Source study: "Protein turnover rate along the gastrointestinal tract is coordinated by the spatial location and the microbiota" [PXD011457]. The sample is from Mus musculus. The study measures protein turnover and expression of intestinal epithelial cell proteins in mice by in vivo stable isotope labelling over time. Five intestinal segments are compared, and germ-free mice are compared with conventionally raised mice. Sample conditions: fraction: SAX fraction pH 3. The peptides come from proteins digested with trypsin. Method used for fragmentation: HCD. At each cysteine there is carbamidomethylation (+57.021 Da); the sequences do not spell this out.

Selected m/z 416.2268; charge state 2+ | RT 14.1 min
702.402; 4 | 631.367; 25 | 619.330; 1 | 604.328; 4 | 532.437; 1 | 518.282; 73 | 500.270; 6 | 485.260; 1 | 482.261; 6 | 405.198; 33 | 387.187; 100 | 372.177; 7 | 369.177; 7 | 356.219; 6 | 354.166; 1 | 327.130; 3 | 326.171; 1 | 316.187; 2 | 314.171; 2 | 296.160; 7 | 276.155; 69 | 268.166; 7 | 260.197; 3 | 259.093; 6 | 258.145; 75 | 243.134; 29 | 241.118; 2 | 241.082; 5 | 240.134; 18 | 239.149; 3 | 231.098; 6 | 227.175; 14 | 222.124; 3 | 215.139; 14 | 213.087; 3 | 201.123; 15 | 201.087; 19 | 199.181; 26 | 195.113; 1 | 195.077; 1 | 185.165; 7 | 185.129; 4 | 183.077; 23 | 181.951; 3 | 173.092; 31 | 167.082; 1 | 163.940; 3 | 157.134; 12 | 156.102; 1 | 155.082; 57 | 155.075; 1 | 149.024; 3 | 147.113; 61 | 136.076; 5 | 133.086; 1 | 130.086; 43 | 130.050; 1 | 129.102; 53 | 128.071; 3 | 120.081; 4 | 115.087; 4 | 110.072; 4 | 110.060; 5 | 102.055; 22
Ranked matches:
1. EALLEEK (secure)
Error: +0.6 ppm; Backbone bonds with an ion: 6 of 6; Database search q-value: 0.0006; Precursor neutral mass: 830.439 Da; Order not shown by the fragments: none
Annotation:
- a1, 102.055
- y1-H2O, 129.102
- y1-NH3, 130.086
- y1, 147.113
- AL-CO internal, 157.134
- a2, 173.092
- b2-H2O, 183.077
- AL internal, 185.129
- LL-CO internal, 199.181
- b2, 201.087
- LE-CO internal, 215.139
- LL internal, 227.175
- EE-CO internal, 231.098
- EE-H2O internal, 241.082
- LE internal, 243.134
- y2-H2O, 258.145
- EE internal, 259.093
- y2, 276.155
- b3-H2O, 296.160
- b3, 314.171
- y5²⁺, 316.187
- LEE-H2O internal, 354.166
- LLE internal, 356.219
- LEE internal, 372.177
- y3-H2O, 387.187
- y3, 405.198
- LLEE internal, 485.260
- y4-H2O, 500.270
- y4, 518.282
- y5, 631.367
- y6, 702.402